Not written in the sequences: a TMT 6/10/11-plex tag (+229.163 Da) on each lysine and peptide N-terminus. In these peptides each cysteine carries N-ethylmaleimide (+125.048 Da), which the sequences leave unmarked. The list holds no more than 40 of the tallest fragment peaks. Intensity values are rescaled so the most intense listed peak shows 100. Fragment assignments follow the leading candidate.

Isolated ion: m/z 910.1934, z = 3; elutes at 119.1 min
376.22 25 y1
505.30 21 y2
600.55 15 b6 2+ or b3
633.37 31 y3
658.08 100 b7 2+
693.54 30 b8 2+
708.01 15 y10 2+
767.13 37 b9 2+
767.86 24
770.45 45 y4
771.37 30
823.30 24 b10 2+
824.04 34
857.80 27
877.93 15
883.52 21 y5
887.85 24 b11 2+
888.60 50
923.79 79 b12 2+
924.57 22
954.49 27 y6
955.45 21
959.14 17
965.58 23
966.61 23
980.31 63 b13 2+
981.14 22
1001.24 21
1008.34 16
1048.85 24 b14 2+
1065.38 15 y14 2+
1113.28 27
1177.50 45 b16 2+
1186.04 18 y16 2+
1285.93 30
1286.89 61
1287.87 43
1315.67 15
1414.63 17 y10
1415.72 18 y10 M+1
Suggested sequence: EIQEKLDAFIEALHQEK
Probability correct: 99%
Mods: only the fixed ones; Chemical formula: C115[13C]12H205N26[15N]3O36; Calculated monoisotopic mass: 2727.5416 Da; Intensity explained: 57%; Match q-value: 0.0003

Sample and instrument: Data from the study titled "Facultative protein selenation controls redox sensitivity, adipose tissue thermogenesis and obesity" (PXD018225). Sample from Mus musculus. Enzyme: trypsin. How were the spectra acquired? On LTQ Orbitrap Velos, using CID. Fragment tolerance: 0.5 m/z.